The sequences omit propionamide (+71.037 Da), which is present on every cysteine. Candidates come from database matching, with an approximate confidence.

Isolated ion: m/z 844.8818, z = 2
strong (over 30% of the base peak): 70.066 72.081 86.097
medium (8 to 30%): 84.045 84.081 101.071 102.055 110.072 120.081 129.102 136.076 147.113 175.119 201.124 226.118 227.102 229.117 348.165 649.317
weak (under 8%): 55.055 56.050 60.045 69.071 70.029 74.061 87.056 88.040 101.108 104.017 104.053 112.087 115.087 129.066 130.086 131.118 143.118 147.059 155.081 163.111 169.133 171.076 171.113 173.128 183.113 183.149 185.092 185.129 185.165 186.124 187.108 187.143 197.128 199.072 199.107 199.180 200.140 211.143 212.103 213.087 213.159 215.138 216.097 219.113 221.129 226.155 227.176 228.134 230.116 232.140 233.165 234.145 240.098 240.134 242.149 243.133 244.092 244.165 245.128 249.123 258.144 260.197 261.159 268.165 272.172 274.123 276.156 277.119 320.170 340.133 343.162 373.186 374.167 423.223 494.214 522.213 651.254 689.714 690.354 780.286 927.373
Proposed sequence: (-17.03)-QVHCEEFIPEFEK (0.99)
Calculated monoisotopic mass: 1687.7552 Da | Mass error: -3.6 ppm | Intensity explained: 65% | Cleavages seen: 8 of 12 | Protein: Tubulin--tyrosine ligase-like protein 12 (TTLL12, Q14166) | Position in protein: 525-537
Ions assigned:
imm P	70.066
imm V	72.081
a1	84.045
imm K-NH3	84.081
imm L/I	86.097
imm Q	101.071
imm K	101.108
imm E	102.055
imm H	110.072
imm F	120.081
y1-H2O	129.102
y1-NH3	130.086
y1	147.113
a2	183.113
int. IP-CO	183.149
int. PE-CO	199.107
int. IP	211.143
int. PE	227.102
int. FI-CO	233.165
int. EF-CO	249.123
y2-H2O	258.144
int. FI	261.159
y2	276.156
int. EF	277.119
a3	320.170
b3	348.165
int. PEF	374.167
y3	423.223
a4	494.214
b4	522.213
y5	649.317
b5	651.254
b7	927.373

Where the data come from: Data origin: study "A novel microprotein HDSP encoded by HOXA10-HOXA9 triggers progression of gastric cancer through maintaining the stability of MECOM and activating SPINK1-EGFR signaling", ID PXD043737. Species sampled: Homo sapiens. Digestion was done with trypsin. The fragmentation method was HCD, and the measurements were made on Q Exactive HF.